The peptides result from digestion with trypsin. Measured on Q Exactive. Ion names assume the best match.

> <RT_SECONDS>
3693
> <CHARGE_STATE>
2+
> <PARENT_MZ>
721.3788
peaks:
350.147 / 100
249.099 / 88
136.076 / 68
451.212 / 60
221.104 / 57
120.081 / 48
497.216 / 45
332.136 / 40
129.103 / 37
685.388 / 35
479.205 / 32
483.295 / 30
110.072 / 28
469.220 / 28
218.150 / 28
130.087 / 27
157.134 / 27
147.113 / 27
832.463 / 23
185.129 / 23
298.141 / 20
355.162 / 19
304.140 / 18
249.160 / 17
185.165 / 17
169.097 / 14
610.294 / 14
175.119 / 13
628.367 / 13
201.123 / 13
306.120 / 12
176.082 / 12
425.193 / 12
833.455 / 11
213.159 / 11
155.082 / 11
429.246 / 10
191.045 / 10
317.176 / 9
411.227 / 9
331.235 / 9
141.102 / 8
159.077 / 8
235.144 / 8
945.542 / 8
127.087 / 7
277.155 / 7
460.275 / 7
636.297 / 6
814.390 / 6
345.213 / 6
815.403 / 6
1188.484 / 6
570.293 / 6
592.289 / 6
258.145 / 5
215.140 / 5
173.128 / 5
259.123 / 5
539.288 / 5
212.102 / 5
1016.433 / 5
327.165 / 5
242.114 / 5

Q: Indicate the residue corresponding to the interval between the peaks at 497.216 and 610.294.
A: gap=113.078; residue=leucine or isoleucine (L/I); residue mass=113.084

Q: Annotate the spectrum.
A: y1 at 147.113, y2 at 218.150, y3 at 331.235, y4 at 460.275, y6 at 628.367, y7 at 685.388, y8 at 832.463, y9 at 945.542, b2 at 249.099, b3 at 350.147, b4 at 497.216, b5 at 610.294, b7 at 814.390, y1-H2O at 129.103, y1-NH3 at 130.087, y2-NH3 at 201.123, b3-H2O at 332.136, b4-H2O at 479.205, b5-H2O at 592.289, a2 at 221.104, a4 at 469.220, internal GP-CO at 127.087, internal PA-CO at 141.102, internal GP at 155.082, internal LA-CO at 157.134, internal PA at 169.097, internal LA at 185.129, internal PAE at 298.141, internal GPAE at 355.162, internal PAEL at 411.227, imm H at 110.072, imm F at 120.081

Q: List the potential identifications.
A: (-17.03)-QHTFLFGPAELAK
Confidence in the match: 0.99

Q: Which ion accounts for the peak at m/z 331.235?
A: That peak, m/z 331.235, is y3: the last 3 residues (LAK), charge 1+.

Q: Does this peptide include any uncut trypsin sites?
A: Zero.

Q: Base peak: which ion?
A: The ion observed at m/z 350.147 is b3. It represents the first 3 residues (QHT), charge 1+.

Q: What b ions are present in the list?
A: b2, b3, b4, b5 and b7.